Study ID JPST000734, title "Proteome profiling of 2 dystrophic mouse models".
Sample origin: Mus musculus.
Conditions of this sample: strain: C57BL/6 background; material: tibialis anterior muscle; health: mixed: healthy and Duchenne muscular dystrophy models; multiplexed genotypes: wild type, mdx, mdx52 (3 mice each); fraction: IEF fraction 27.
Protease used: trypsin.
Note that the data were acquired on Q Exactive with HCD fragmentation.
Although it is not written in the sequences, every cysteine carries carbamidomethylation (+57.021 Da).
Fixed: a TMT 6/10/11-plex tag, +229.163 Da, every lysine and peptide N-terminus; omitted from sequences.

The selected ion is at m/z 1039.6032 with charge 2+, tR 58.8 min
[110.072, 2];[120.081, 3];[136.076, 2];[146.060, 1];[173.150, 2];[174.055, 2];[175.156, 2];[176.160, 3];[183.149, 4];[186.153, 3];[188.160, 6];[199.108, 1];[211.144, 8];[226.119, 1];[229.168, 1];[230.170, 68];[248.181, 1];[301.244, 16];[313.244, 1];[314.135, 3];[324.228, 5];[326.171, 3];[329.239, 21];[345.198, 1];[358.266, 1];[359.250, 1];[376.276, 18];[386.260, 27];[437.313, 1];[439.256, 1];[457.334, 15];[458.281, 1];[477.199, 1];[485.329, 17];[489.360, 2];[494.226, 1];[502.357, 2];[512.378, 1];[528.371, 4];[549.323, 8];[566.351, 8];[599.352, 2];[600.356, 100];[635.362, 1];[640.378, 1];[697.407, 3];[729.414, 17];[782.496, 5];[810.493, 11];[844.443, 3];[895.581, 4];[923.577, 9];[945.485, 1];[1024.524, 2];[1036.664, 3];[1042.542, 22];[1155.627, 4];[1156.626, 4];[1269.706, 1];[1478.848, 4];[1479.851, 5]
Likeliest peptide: VGVDPLIIPTDYW(kyn)K
Conf.: 0.90
Could also be: none close
Calculated monoisotopic mass: 2077.1865 Da
Error: +2.6 ppm
Explained intensity: 90%
Backbone bonds with an ion: 13 of 13
Protein's organism: Mus musculus
Neutral mass: 2077.192 Da
Peaks accounted for: 136.08 (immonium Y), 183.15 (int(PL-CO)), 199.11 (int(PT)), 211.14 (int(PL)), 230.17 (tag ion), 301.24 (a1), 314.14 (int(PTD)), 324.23 (int(PLI)), 326.17 (int(DPL)), 329.24 (b1), 358.27 (a2), 359.25 (y1-NH3), 376.28 (y1), 386.26 (b2), 437.31 (int(PLII)), 439.26 (int(DPLI)), 457.33 (a3), 477.20 (int(PTDY)), 485.33 (b3), 549.32 (y2-NH3), 566.35 (y2), 600.36 (b4), 697.41 (b5), 729.41 (y3), 782.50 (a6), 810.49 (b6), 844.44 (y4), 895.58 (a7), 923.58 (b7), 945.49 (y5), 1024.52 (y6-H2O), 1036.66 (b8), 1042.54 (y6), 1155.63 (y7), 1156.63 (y7 M+1), 1478.85 (y10), 1479.85 (y10 M+1)